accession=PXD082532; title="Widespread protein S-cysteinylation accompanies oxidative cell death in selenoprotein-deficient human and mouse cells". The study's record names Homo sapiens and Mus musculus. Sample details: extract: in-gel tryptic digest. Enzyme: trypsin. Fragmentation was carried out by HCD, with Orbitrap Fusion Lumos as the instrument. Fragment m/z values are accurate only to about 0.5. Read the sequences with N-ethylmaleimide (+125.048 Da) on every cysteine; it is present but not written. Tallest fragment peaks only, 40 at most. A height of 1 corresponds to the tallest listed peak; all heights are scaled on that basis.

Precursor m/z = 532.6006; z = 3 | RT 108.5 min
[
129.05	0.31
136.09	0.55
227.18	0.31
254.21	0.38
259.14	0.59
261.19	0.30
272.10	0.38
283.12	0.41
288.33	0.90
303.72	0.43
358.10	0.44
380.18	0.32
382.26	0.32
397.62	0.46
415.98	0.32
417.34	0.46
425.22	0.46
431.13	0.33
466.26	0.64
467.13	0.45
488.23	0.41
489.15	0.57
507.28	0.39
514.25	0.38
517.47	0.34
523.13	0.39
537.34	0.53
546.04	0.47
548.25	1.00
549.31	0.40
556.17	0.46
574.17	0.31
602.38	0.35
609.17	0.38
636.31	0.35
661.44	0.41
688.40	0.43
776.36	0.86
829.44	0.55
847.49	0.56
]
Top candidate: (+42.01)-QTFSPFGQIMEIR - moderate, 75%
Precursor neutral mass: 1594.780 Da
Peak annotations: 272.10 b2, 288.33 y2, 417.34 y3, 546.04 y9++, 548.25 y4, 549.31 y4 isotope, 661.44 y5